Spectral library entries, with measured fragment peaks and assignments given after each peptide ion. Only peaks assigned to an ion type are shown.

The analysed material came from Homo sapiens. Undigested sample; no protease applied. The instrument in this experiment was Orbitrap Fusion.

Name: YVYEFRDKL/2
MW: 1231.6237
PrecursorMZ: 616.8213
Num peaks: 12
102.05 5 imm(E)
120.08 25 imm(F)
132.10 9 y1
136.08 44 imm(Y)
235.14 36 a2
242.19 4 y2-H2O
260.20 10 y2
263.14 5 b2
678.39 23 y5
807.44 17 y6
970.50 100 y7
1069.57 7 y8
Chance of being right: 0.99

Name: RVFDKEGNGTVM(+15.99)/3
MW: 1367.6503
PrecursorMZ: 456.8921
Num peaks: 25
102.05 10 imm(E)
120.08 4 b2-NH3(2+)
166.05 56 y1
172.07 2 internal GN
201.12 18 y2-CH4SO
228.18 6 a2
256.18 10 b2
265.12 2 y2
302.17 3 y3-CH4SO
359.19 5 y4-CH4SO
375.25 3 a3
379.20 19 b6-H2O(2+)
388.21 4 b6(2+)
403.25 18 b3
417.19 3 y8-H2O(2+)
501.25 11 b4-NH3
518.27 100 b4
629.34 3 b5-NH3
646.37 17 b5
747.42 3 a6
775.41 10 b6
832.43 9 b7
946.47 6 b8
985.49 9 b9-H2O
1086.54 13 b10-H2O
Chance of being right: 0.99

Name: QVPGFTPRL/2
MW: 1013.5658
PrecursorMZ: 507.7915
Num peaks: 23
101.07 1 a1
120.08 2 imm(F)
127.09 1 internal PG-CO
155.08 6 internal PG
200.14 28 a2
210.12 4 b2-H2O
211.11 1 b2-NH3
228.13 4 b2
271.18 1 y2-NH3
302.15 3 internal PGF
368.23 8 y3-NH3
385.26 6 y3
394.23 8 y7(2+)
403.20 2 internal PGFT
469.28 2 y4-NH3
486.30 5 y4
633.37 11 y5
656.35 2 internal PGFTPR
672.39 1 y6-H2O
690.40 40 y6
769.44 2 y7-H2O
770.42 7 y7-NH3
787.45 100 y7
Chance of being right: 0.99

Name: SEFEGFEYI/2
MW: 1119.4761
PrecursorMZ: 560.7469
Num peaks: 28
102.05 9 imm(E)
120.08 39 imm(F)
132.10 35 y1
136.08 100 imm(Y)
177.10 10 internal GF-CO
187.07 5 internal EG
189.09 19 a2
199.07 5 b2-H2O
205.10 11 internal GF
217.08 25 b2
249.12 9 internal EF-CO
259.11 4 internal EF-H2O
265.12 7 internal EY-CO
277.12 29 internal EF
293.11 3 internal EY
295.17 25 y2
316.13 6 internal FEG-H2O
334.14 32 internal FEG
346.14 7 b3-H2O
364.15 11 b3
463.18 5 internal EFEG
475.18 5 b4-H2O
493.19 3 b4
522.22 3 a5
532.20 11 b5-H2O
550.21 6 b5
679.27 6 b6-H2O
808.31 3 b7-H2O
Chance of being right: 0.99

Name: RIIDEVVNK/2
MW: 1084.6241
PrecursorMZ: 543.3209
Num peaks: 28
129.10 35 y1-H2O
130.09 8 y1-NH3
147.11 14 y1
214.12 2 internal VN
229.12 2 internal ID
243.15 2 y2-H2O
244.13 15 y2-NH3
261.16 24 y2
270.19 1 b2
360.22 6 y3
383.28 3 b3
481.28 6 b4-NH3
498.30 46 b4
534.81 9 parent-NH3(2+)
588.34 3 y5
599.35 11 a5
610.32 7 b5-NH3
627.35 98 b5
698.42 33 a6
708.40 1 b6-H2O
709.39 6 b6-NH3
726.42 100 b6
797.49 63 a7
808.46 3 b7-NH3
825.48 64 b7
911.53 7 a8
922.50 4 b8-NH3
939.53 26 b8
Chance of being right: 0.99